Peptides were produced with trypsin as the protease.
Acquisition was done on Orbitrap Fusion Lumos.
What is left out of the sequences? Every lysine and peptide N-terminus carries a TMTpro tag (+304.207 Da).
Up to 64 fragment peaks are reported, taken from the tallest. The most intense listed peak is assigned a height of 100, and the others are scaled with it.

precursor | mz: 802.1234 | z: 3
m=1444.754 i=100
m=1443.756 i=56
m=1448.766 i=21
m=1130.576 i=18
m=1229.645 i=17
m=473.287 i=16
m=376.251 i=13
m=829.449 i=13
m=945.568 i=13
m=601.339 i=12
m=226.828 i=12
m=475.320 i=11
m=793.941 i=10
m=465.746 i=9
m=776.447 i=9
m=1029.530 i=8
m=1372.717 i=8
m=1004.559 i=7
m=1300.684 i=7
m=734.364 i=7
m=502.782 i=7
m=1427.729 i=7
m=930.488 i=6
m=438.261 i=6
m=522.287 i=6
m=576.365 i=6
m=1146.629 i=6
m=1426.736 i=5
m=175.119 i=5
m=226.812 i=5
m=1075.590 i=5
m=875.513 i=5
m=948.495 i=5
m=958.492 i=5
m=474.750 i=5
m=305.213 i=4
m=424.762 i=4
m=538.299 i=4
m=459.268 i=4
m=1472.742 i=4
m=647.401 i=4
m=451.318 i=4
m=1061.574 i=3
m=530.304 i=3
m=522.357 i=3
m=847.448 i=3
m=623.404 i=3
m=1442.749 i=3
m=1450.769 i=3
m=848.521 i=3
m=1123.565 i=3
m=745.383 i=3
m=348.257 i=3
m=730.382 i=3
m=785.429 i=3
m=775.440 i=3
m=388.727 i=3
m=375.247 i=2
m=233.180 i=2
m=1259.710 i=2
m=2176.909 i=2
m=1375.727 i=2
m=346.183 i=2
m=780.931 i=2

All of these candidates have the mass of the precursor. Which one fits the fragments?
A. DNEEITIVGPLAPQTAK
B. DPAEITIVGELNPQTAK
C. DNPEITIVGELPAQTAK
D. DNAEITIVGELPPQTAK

Which one? D, DNAEITIVGELPPQTAK.

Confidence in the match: 99%
Labelled peaks:
451.32,y1+
522.36,y2+
623.40,y3+
848.52,y5+
424.76,y5++
945.57,y6+
473.29,y6++
734.36,b4+
847.45,b5+
948.50,b6+
1061.57,b7+
930.49,b6-H2O+
305.21,cleaved tag